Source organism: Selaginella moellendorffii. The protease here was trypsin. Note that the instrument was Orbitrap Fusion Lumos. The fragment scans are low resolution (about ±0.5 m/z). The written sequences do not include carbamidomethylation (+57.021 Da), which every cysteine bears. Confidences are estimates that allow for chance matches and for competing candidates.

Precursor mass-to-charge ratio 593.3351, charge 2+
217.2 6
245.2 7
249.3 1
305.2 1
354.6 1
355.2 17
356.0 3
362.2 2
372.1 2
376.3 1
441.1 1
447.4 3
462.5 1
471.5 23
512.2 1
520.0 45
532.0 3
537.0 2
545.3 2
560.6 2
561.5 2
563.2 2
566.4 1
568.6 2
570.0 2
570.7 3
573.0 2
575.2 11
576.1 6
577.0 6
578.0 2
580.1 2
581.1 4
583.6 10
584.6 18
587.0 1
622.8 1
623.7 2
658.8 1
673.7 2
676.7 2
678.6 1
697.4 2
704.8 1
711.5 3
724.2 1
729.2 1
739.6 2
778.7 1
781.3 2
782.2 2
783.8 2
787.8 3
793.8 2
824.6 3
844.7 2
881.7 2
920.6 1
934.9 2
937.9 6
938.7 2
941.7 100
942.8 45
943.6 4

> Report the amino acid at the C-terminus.
Lysine, symbol K.

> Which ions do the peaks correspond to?
m/z 447.4: y5
m/z 560.6: y6
m/z 787.8: y8
m/z 941.7: y10
m/z 471.5: y10^2
m/z 520.0: y11^2
m/z 245.2: b2
m/z 739.6: b7
m/z 584.6: p-H2O^2
m/z 942.8: y10+i

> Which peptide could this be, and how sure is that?
* FPPGNLIAAASK (99%)

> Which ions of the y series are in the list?
y5, y6, y8, y10 and y11.

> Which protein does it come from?
Expansin-like EG45 domain-containing protein (SELMODRAFT_38723, D8QT84), residues 37 to 48.